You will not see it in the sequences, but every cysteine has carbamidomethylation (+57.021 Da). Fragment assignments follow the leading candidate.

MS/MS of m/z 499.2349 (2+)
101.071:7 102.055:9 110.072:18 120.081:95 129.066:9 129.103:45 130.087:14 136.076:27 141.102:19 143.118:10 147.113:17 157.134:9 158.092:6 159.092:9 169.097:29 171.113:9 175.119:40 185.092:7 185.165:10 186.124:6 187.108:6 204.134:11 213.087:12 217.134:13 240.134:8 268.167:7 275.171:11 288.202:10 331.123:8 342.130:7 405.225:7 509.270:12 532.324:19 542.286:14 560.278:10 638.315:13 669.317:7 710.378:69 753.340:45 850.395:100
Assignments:
101.071	AG-CO internal
102.055	imm(E)
120.081	imm(F)
129.066	AG internal
129.103	y1-H2O
130.087	y1-NH3
147.113	y1
185.092	PD-CO internal
186.124	y2-H2O
187.108	y2-NH3
204.134	y2
213.087	PD internal
217.134	a2
275.171	y3
342.130	PDE internal
509.270	y5
638.315	y6
753.340	y7
850.395	y8
Potential peptides: {"FPDESFAGK": 0.99}
Modified residues: none
Elemental formula: C46H64N10O15
Monoisotopic mass: 996.4553 Da
Precursor mass error: -0.0 ppm
Cleavages seen: 7 of 8
Protein match: Peptidyl-prolyl cis-trans isomerase (Tb11.03.0250, Q387G2)
Location: 93-101
Taxon: Trypanosoma brucei
Observed mass: 996.455 Da

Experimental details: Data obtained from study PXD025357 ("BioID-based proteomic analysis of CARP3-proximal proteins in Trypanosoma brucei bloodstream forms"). Sample organism: Trypanosoma brucei. Conditions of this sample: material: cells; time: bloodstream form. The peptides come from proteins digested with trypsin. Run on Q Exactive. Note that fragments of known charge are reported as if singly charged.